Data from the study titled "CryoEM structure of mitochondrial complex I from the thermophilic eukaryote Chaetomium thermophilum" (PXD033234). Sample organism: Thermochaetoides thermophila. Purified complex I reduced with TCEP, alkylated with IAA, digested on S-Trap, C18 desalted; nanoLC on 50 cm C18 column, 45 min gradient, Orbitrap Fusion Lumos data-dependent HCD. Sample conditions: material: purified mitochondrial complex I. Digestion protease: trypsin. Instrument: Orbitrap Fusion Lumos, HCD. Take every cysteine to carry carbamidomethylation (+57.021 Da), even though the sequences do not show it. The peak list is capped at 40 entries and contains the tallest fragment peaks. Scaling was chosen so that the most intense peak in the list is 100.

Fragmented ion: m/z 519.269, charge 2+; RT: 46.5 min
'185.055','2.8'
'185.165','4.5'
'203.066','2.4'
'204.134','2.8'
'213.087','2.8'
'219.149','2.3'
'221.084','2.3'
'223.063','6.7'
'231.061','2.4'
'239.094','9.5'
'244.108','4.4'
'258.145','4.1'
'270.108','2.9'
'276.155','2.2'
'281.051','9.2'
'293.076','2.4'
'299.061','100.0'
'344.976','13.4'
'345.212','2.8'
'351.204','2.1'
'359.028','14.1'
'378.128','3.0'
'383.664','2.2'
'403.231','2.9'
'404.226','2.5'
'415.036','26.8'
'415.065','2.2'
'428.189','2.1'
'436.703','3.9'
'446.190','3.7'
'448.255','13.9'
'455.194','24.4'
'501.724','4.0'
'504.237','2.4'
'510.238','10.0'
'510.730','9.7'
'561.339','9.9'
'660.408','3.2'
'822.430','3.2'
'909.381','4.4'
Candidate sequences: {"DDFVLPFGK": 0.90}
PTMs: none | Elemental formula: C50H72N10O14 | Monoisotopic mass: 1036.5229 Da | Explained intensity: 12% | Protein: Pyruvate dehydrogenase E1 component subunit beta, mitochondrial (CTHT_0006350, G0RYE0) | Location: 242-250 | Precursor neutral mass: 1036.523 Da | Stretches of unproven order: G8-K9
Fragment annotation: 448.26 y(4)+; 561.34 y(5)+; 660.41 y(6)+; 378.13 b(3)+; 204.13 y(2)+; 203.07 a(2)+; 231.06 b(2)+; 351.20 y(3)+